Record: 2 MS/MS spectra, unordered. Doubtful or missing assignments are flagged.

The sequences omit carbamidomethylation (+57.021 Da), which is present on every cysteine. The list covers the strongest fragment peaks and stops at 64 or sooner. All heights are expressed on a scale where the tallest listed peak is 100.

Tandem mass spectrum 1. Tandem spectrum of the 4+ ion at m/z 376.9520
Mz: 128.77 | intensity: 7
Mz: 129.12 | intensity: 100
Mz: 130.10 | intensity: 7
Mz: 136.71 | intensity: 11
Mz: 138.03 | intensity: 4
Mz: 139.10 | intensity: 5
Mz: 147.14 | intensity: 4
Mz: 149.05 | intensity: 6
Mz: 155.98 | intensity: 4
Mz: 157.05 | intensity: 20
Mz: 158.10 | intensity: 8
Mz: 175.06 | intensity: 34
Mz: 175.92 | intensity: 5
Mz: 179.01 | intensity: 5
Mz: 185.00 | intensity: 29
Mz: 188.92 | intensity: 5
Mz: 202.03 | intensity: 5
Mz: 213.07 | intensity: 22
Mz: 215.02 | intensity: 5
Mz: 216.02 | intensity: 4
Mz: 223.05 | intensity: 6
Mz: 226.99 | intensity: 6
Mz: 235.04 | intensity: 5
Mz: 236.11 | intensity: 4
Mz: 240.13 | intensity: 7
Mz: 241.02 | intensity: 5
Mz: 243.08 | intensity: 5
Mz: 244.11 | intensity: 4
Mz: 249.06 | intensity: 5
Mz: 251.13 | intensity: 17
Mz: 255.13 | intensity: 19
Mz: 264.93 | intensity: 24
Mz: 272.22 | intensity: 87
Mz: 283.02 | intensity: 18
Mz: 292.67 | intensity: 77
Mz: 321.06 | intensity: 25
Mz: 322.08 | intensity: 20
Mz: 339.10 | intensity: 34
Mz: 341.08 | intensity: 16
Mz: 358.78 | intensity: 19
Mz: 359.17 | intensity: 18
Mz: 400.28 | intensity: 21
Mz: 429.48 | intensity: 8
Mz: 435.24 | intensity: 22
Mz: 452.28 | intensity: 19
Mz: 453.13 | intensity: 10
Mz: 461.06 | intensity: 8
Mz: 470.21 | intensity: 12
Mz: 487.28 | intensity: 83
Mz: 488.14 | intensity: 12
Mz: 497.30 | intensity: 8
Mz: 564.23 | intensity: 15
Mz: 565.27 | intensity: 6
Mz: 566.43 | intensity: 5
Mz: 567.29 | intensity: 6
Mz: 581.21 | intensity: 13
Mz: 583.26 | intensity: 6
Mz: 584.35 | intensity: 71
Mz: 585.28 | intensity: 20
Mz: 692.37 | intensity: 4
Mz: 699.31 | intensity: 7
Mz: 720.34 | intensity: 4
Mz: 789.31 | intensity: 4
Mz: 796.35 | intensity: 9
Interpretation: SLGRFSSVSSPQPR
Probability: 98%
Monoisotopic mass: 1503.7794 Da; Mass error: -0.3 ppm
Annotation:
y2^2+ 136.71
y1-H2O 157.05
y1 175.06
y2-NH3 255.13
y2 272.22
y5^2+ 292.67
y3 400.28
y8^2+ 429.48
b9-H2O^2+ 452.28
y4 497.30
y5-NH3 567.29
y5 584.35
y5 isotope 585.28

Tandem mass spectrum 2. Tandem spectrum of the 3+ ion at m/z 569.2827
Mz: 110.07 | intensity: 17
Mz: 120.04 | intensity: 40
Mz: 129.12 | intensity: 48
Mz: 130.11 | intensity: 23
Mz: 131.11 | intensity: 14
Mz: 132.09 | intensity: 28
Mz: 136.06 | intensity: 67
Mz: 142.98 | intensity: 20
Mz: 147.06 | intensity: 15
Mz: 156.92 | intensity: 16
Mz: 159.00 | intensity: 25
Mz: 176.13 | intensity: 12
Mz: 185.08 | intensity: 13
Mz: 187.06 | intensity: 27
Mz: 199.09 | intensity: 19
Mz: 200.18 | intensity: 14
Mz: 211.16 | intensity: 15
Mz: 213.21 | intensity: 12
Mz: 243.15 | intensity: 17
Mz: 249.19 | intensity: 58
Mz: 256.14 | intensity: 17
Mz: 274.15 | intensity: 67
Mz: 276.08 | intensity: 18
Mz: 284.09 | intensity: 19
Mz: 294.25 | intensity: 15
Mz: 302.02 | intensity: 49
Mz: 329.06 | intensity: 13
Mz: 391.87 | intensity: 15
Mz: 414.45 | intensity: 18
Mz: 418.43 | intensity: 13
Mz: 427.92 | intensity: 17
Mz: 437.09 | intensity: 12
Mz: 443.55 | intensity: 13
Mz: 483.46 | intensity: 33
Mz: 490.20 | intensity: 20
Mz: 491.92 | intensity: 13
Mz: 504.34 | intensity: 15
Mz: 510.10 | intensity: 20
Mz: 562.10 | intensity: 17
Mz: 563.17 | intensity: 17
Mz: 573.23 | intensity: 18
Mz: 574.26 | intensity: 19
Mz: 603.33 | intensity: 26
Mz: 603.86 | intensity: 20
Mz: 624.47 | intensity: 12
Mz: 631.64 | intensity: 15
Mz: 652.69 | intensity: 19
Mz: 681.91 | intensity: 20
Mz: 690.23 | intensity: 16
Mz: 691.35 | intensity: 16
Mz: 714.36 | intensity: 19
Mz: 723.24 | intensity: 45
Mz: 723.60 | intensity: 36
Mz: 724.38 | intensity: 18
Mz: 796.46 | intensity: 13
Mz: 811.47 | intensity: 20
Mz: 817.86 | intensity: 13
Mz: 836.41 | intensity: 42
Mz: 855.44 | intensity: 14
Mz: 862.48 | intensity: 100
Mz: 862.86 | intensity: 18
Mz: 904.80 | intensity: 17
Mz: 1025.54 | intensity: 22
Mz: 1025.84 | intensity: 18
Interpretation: DAAAPAEPQAQHTRSR
Probability: 45%
Close rivals: APSSSPLRTTSETDEK, 15%
Another sequence also explains some of the peaks.
Annotation, taking the likeliest candidate:
immonium H 110.07
a2 159.00
b2 187.06
b6^2+ 249.19
b4 329.06
y3 418.43
y8-H2O^2+ or y13^3+ 483.46
b8 or b14^2+ 723.24
y7 855.44

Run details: Enzymatic digestion was performed using trypsin. What were the spectra measured on? Orbitrap Fusion. Expect fragment mass errors of up to 0.5 m/z.